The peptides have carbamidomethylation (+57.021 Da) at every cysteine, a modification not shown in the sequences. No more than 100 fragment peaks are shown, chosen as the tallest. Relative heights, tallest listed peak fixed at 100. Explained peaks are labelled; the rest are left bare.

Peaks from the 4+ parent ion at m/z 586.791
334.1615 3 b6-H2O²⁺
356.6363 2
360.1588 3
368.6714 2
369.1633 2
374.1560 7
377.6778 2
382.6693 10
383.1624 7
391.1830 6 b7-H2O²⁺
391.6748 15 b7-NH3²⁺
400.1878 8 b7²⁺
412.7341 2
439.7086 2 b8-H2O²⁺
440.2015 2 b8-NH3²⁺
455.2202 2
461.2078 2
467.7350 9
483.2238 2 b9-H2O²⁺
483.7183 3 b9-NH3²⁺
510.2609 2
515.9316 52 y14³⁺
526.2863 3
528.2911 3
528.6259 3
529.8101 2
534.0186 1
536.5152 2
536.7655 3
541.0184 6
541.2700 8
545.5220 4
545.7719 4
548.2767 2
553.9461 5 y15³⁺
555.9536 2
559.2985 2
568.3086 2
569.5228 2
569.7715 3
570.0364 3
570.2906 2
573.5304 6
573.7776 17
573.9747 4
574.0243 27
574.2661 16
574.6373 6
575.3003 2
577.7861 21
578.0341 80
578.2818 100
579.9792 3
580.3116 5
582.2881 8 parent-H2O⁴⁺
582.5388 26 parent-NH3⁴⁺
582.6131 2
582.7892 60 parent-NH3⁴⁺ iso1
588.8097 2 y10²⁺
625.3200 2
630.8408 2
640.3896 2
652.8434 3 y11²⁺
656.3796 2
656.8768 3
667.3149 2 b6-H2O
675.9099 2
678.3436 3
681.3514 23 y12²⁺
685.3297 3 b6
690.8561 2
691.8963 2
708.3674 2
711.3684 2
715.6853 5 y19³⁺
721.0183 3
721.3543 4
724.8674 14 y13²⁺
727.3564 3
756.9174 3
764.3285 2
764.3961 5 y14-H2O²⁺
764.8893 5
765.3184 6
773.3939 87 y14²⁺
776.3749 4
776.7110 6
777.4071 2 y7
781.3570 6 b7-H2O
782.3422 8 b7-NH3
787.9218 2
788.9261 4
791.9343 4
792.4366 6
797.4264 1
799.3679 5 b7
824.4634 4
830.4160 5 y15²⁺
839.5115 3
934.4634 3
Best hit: QAKNENNPSGQGRWPVKSAEF
P(correct): 90%
PTMs: none
Molecular formula: C101H154N32O33
Monoisotopic mass: 2343.1356 Da
Share of listed intensity explained: 43%
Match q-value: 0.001
Source protein: Uncharacterized protein (CHLRE_13g568900v5, A8HS59)
Residues: 72-92
Protein's organism: Chlamydomonas reinhardtii
Measured neutral mass: 2343.135 Da
Stretches of unproven order: Q1-A2, K3-N6, G12-W14, P15-F21

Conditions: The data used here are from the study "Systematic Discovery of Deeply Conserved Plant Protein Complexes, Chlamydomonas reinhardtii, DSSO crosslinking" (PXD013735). Biological source: Chlamydomonas reinhardtii. Co-fractionation and crosslinking mass spectrometry to discover conserved protein complexes in Chlamydomonas reinhardtii. A native cell extract was separated by size exclusion chromatography. Each fraction was crosslinked with DSSO and digested with trypsin or chymotrypsin, and each digest was run twice. Sample details: run type: fraction series; strain: UTEX 90; material: whole-cell native extract; treatment: DSSO crosslinking (0.5 mM, 1 hour); extract: size exclusion chromatography fraction of native extract; fraction: SEC fraction 14. Enzyme used for proteolysis: chymotrypsin. Instrument: Orbitrap Fusion Lumos (fragmentation by CID).